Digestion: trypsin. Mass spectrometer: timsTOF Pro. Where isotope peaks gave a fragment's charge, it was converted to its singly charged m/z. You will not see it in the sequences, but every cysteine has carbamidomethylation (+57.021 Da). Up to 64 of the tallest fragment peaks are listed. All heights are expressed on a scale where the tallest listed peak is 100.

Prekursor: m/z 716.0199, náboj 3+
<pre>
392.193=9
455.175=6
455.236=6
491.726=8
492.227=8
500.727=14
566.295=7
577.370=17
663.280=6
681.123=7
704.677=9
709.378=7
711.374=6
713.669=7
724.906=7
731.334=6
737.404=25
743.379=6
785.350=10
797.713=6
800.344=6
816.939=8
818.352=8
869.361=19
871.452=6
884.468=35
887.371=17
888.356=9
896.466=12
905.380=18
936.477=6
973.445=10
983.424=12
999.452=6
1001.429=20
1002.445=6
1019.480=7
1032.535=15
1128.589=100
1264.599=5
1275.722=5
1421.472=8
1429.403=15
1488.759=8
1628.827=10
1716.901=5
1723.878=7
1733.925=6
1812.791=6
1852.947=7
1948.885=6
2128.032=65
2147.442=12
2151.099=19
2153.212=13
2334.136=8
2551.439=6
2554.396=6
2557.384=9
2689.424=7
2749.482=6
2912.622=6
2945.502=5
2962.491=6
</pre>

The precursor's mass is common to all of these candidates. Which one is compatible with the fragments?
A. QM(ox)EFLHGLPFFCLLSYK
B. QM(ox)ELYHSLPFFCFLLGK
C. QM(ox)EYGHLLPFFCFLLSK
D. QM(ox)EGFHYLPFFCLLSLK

Candidate B. b and y ions with a match: 1 for A, 9 for B, 1 for C and 2 for D.

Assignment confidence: confident
Matched peaks: 392.193: int PFF, 455.175: int FFC, 500.727: b8-H2O 2+, 577.370: y5, 663.280: b5-H2O, 737.404: y6, 785.350: b12 2+, 800.344: b6-H2O, 818.352: b6, 871.452: y14 2+, 884.468: y7, 887.371: b7-H2O, 888.356: b7-NH3, 905.380: b7, 1001.429: b8-NH3, 1128.589: y9, 1628.827: y13, 1852.947: y15-H2O